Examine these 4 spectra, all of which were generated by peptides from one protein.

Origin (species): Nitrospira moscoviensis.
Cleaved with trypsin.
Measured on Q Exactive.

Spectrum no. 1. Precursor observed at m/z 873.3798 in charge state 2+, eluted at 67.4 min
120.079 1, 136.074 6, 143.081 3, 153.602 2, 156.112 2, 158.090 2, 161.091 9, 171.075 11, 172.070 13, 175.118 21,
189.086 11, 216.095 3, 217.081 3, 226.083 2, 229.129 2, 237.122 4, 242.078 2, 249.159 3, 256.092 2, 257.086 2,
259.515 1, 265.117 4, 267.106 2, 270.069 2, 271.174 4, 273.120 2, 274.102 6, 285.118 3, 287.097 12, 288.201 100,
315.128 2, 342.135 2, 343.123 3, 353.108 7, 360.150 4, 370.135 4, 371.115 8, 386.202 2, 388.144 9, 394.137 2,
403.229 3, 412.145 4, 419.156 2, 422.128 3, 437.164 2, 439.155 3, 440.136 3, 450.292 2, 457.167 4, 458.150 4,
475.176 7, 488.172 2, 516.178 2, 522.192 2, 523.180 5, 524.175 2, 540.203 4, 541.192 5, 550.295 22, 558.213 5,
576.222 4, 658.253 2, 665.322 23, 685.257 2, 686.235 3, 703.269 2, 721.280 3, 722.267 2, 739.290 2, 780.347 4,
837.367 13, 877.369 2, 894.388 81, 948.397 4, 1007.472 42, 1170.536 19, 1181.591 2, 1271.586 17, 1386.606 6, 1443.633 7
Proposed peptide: STNGDTYLGGDDFDLR
Estimated confidence: secure
Fragment matches: 120.079 [Imm-F]; 136.074 [Imm-Y]; 158.090 [y1-NH3]; 161.091 [a2]; 171.075 [b2-H2O]; 172.070 [internal NG]; 175.118 [y1]; 189.086 [b2]; 216.095 [internal TN]; 217.081 [internal DT]; 237.122 [internal TY-CO]; 256.092 [internal GDT-H2O]; 265.117 [internal TY]; 271.174 [y2-NH3]; 273.120 [internal TNG]; 274.102 [internal GDT]; 285.118 [b3-H2O]; 287.097 [internal NGD]; 288.201 [y2]; 342.135 [b4-H2O]; 343.123 [b4-NH3]; 360.150 [b4]; 386.202 [y3-NH3]; 388.144 [internal TNGD]; 403.229 [y3]; 437.164 [internal GDTY]; 457.167 [b5-H2O]; 458.150 [b5-NH3]; 475.176 [b5]; 550.295 [y4]; 558.213 [b6-H2O]; 576.222 [b6]; 665.322 [y5]; 721.280 [b7-H2O]; 722.267 [b7-NH3]; 739.290 [b7]; 780.347 [y6]; 837.367 [y7]; 877.369 [y8-NH3]; 894.388 [y8]; 948.397 [b10-H2O]; 1007.472 [y9]; 1170.536 [y10]; 1271.586 [y11]; 1386.606 [y12]; 1443.633 [y13]

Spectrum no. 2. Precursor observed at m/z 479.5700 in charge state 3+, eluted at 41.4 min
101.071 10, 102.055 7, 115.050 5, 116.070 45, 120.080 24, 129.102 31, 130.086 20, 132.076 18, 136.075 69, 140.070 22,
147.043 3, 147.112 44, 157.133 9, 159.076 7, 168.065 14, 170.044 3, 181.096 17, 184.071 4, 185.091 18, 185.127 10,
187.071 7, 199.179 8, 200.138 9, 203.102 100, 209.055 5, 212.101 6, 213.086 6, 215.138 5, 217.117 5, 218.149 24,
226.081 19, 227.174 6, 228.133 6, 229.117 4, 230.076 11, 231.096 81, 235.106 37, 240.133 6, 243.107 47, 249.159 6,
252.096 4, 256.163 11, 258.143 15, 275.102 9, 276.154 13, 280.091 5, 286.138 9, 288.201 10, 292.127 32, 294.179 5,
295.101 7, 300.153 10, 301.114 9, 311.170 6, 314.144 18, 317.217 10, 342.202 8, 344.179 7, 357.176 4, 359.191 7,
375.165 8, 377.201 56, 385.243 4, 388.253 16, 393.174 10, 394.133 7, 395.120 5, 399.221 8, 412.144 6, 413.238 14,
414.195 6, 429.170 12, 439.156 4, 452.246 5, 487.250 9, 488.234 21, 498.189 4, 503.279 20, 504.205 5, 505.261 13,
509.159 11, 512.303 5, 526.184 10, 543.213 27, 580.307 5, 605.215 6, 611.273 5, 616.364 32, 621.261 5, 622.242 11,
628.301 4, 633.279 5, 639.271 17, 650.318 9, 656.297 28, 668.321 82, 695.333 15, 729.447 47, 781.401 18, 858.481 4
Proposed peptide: NQADNLIYQTEK
Estimated confidence: secure
Fragment matches: 101.071 [Imm-Q]; 102.055 [Imm-E]; 129.102 [y1-H2O]; 130.086 [y1-NH3]; 136.075 [Imm-Y]; 147.112 [y1]; 226.081 [b2-NH3]; 243.107 [b2]; 258.143 [y2-H2O]; 276.154 [y2]; 301.114 [internal ADN]; 314.144 [b3]; 359.191 [y3-H2O]; 375.165 [internal YQT-H2O]; 377.201 [y3]; 393.174 [internal YQT]; 412.144 [b4-NH3]; 414.195 [internal ADNL]; 429.170 [b4]; 487.250 [y4-H2O]; 488.234 [y4-NH3]; 505.261 [y4]; 526.184 [b5-NH3]; 543.213 [b5]; 628.301 [a6]; 639.271 [b6-NH3]; 656.297 [b6]; 668.321 [y5]; 781.401 [y6]

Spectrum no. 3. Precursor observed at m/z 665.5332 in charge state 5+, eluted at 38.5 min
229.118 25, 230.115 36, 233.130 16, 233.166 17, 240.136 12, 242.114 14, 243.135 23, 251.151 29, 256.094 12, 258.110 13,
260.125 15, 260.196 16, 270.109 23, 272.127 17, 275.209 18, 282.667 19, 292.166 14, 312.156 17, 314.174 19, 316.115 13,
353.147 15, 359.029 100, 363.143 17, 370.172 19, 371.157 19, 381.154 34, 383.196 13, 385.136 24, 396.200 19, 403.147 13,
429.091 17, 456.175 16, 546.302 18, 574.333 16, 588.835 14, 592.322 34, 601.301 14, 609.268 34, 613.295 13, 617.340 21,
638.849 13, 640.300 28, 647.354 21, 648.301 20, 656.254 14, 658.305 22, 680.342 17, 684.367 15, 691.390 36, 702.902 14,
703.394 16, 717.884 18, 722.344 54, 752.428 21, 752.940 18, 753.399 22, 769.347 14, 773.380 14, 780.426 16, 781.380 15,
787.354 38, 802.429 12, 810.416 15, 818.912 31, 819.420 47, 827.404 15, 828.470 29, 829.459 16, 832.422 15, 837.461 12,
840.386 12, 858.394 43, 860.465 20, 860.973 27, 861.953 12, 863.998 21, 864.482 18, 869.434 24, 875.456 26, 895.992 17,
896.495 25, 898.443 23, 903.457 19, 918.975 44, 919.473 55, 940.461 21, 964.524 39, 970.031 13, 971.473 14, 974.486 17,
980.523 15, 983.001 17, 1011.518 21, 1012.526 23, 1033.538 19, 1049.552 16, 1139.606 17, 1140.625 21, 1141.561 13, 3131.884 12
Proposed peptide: ALEGTDAEAIESATQSLMAASHKLAEEMYKK
Estimated confidence: secure
Fragment matches: 230.115 [internal AAS]; 242.114 [internal SAT-H2O]; 260.125 [internal SAT]; 272.127 [internal AEA]; 275.209 [y2]; 314.174 [b3]; 316.115 [internal DAE]; 403.147 [internal EGTD]; 638.849 [y10^2]; 640.300 [b7-H2O]; 658.305 [b7]; 680.342 [y5-H2O]; 717.884 [y12^2]; 753.399 [y13^2]; 769.347 [b8-H2O]; 787.354 [b8]; 810.416 [y14-NH3^2]; 818.912 [y14^2]; 819.420 [y14^2 13C]; 827.404 [y6]; 840.386 [b9-H2O]; 858.394 [b9]; 875.456 [y15^2]; 898.443 [y7]; 918.975 [y16^2]; 919.473 [y16^2 13C]; 971.473 [b10]; 974.486 [y17-NH3^2]; 983.001 [y17^2]; 1011.518 [y8]; 1012.526 [y8 13C]; 1033.538 [y18^2]; 1139.606 [y9]

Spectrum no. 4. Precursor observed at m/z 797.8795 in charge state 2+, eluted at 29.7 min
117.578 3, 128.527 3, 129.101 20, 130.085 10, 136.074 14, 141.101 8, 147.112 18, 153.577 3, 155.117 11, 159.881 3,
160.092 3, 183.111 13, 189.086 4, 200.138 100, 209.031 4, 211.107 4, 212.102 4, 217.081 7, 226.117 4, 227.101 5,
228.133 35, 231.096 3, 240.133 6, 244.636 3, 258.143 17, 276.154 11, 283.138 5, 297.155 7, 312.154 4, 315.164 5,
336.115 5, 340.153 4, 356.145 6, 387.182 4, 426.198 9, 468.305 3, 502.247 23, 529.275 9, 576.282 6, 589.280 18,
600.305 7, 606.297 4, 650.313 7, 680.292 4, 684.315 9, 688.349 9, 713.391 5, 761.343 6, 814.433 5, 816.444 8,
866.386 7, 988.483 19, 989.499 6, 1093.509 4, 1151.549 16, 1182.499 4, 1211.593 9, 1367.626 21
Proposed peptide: NISEYGDKVSPEEK
Estimated confidence: secure
Fragment matches: 129.101 [y1-H2O]; 130.085 [y1-NH3]; 136.074 [Imm-Y]; 147.112 [y1]; 189.086 [internal SE-CO]; 200.138 [a2]; 211.107 [b2-NH3]; 217.081 [internal SE]; 227.101 [internal PE]; 228.133 [b2]; 258.143 [y2-H2O]; 276.154 [y2]; 297.155 [b3-H2O]; 315.164 [b3]; 336.115 [internal YGD]; 356.145 [internal PEE]; 387.182 [y3-H2O]; 426.198 [b4-H2O]; 502.247 [y4]; 576.282 [y10^2]; 589.280 [y5]; 684.315 [y12^2]; 688.349 [y6]; 816.444 [y7]; 988.483 [y9]; 1093.509 [b10]; 1151.549 [y10]; 1367.626 [y12]

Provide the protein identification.
Chaperone protein DnaK (dnaK, A0A0K2GDF1).

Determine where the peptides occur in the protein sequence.
STNGDTYLGGDDFDLR (215-230), NQADNLIYQTEK (532-543), NISEYGDKVSPEEK (544-557), ALEGTDAEAIESATQSLMAASHKLAEEMYKK (570-600).

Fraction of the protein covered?
73 of 639 residues, which is 11%.